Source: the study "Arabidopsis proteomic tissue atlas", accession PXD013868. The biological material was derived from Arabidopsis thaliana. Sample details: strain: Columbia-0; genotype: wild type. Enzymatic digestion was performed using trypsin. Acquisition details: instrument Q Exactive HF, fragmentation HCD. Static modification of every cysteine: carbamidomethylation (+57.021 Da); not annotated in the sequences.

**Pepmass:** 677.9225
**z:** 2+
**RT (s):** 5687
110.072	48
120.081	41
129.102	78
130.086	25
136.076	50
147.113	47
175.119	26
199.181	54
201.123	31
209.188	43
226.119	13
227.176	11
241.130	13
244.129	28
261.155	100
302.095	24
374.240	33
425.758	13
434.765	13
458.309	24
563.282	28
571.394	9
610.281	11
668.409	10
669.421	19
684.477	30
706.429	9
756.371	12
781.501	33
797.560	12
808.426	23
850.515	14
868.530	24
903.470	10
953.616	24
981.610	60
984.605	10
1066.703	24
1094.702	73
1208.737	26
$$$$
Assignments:
mz,ion
261.16,y2
129.10,y1-H2O
1094.70,b10
981.61,b9
199.18,internal IL-CO
147.11,y1
374.24,y3
781.50,b7
201.12,internal SI
244.13,y2-NH3
1208.74,b11
130.09,y1-NH3
868.53,b8
953.62,a9
1066.70,a10
850.52,b8-H2O
425.76,b8-H2O²⁺
434.77,b8²⁺
241.13,b2-NH3
227.18,internal IL
668.41,b6
984.61,y9
Peptide candidates:
1. TRIPSILSLINK (near certain)
Modifications: none
Elemental formula: C61H111N17O17
Theoretical neutral mass: 1353.8344 Da
Error: -2.9 ppm
Bond coverage: 7 of 11
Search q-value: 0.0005
Measured neutral mass: 1353.830 Da
Stretches of unproven order: T1-I3, P4-I6